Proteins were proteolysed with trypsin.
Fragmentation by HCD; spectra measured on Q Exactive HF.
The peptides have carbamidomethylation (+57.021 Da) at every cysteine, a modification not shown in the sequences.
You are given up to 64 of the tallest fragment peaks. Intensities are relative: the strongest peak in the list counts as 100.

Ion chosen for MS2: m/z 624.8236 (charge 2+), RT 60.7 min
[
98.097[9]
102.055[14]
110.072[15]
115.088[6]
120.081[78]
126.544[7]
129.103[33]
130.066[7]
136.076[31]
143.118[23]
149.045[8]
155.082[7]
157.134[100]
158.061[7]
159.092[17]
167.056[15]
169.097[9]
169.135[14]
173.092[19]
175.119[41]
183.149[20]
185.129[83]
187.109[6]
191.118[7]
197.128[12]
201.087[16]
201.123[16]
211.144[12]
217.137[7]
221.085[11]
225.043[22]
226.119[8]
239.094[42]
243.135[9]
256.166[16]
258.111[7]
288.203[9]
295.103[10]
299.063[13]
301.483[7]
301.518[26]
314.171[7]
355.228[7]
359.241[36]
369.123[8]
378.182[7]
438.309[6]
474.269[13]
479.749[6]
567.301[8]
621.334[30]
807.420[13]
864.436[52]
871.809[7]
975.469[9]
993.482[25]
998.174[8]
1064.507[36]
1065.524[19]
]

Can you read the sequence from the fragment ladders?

For the precursor at m/z 624.8236 in charge state 2+, the neutral mass is 1247.633 Da.

y ions, from the C-terminus, starting at water plus a proton (19.018):
y1 175.119: +156.101 = R
y2 288.203: +113.084 = L/I
y3 359.241: +71.038 = A
y4 474.269: +115.028 = D
y5 621.334: +147.065 = F
y6 807.420: +186.086 = W
y7 864.436: +57.016 = G
y8 993.482: +129.046 = E
y9 1064.507: +71.025 = A
Taking the last y ion from MH+ leaves 184.13 = a gap (could be A + L/I, in either order)

Starting from a proton (1.007), the b series reads from the N-terminus:
b2 185.129: +184.122 = a gap (could be A + L/I, in either order)
b3 256.166: +71.037 = A

Combined: [gap 184.122]AEGWFDALR. These steps give only the mass of each gap. L is written for L/I.

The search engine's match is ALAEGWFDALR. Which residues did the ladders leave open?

184.122 = AL (calculated 184.121)
Whole peptide: calculated 1247.630 Da, measured 1247.633.

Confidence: 0.99
Peaks accounted for: 102.055 is immonium E; 120.081 is immonium F; 157.134 is a_2; 159.092 is immonium W; 173.092 is internal AE-CO; 175.119 is y_1; 185.129 is b_2; 201.087 is internal AE; 256.166 is b_3; 258.111 is internal AEG; 288.203 is y_2; 314.171 is internal LAE; 359.241 is y_3; 474.269 is y_4; 621.334 is y_5; 807.420 is y_6; 864.436 is y_7; 975.469 is y_8-H2O; 993.482 is y_8; 1064.507 is y_9